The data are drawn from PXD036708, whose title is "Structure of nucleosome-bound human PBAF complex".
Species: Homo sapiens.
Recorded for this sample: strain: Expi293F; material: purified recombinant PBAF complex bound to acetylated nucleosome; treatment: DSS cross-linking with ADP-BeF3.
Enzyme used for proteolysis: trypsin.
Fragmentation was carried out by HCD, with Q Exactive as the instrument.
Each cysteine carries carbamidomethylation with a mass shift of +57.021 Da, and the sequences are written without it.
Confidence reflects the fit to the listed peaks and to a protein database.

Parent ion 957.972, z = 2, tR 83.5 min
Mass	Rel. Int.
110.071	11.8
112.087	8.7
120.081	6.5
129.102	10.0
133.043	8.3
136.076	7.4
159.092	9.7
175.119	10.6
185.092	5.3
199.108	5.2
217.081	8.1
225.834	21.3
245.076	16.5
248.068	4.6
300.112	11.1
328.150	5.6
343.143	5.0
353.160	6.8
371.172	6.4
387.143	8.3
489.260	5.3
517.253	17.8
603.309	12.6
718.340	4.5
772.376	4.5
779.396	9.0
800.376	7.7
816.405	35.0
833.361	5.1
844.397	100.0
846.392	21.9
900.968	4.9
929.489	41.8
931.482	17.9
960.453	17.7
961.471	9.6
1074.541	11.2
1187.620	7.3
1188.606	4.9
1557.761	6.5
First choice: DELPSWIIKDDAEVER (confidence 0.99)
Molecular formula: C84H131N21O30; Intensity explained: 22%; Backbone bonds with an ion: 8 of 15; Specificity: one end was not made by the enzyme
Assignments: 112.087 imm R-NH3, 159.092 imm W, 175.119 y1, 217.081 a2, 245.076 b2, 353.160 int PSW-H2O, 371.172 int PSW, 603.309 y5, 718.340 y6, 779.396 y13(2+), 833.361 y7, 1074.541 y9, 1187.620 y10